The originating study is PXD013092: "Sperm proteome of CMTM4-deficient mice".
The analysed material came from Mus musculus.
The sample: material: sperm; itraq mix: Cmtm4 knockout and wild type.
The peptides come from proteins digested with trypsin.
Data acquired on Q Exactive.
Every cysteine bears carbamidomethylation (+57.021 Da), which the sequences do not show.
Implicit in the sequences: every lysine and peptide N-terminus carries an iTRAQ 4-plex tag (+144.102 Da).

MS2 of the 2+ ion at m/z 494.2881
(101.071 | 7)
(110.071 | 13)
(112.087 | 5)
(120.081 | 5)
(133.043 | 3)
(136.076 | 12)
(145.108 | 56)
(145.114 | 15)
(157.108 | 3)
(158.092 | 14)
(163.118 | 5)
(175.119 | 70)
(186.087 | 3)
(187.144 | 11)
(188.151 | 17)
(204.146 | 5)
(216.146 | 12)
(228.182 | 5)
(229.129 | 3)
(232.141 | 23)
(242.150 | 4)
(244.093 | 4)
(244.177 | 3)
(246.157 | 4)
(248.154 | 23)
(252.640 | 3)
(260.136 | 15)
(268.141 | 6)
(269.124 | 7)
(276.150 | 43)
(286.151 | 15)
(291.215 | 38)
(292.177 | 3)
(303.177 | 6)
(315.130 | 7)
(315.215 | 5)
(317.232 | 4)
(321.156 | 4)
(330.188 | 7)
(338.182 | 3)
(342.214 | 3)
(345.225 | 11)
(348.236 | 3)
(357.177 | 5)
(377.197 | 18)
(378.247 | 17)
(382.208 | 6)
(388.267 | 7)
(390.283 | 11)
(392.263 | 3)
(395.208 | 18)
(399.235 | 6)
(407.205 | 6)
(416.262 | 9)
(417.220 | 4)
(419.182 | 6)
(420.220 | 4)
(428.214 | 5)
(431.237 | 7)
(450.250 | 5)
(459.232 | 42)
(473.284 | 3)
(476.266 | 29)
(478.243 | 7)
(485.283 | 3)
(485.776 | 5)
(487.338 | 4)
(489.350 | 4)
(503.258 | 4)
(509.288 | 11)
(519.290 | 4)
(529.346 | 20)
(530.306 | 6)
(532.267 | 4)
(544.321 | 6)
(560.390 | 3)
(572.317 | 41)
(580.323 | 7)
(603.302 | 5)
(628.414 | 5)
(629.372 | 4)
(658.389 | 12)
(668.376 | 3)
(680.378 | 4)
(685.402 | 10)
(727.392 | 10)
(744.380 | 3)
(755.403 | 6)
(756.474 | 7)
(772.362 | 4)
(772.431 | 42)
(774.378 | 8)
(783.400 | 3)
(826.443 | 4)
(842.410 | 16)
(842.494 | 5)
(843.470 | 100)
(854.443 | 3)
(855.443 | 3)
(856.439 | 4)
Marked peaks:
175.119	y1
303.177	y2
416.262	y3
529.346	y4
658.389	y5
772.431	y6
216.146	b1
330.188	b2
459.232	b3
572.317	b4
685.402	b5
157.108	y1-H2O
158.092	y1-NH3
286.151	y2-NH3
399.235	y3-NH3
755.403	y6-NH3
668.376	b5-NH3
188.151	a1
431.237	a3
544.321	a4
485.283	prec-H2O²⁺
485.776	prec-NH3²⁺
357.177	internal NEL
101.071	Q immonium
112.087	R-NH3 immonium
145.108	intact tag
Candidates:
#1 ANELLQR	fair, 70%
#2 ANEILQR	speculative, 30%
Measured neutral mass: 986.562 Da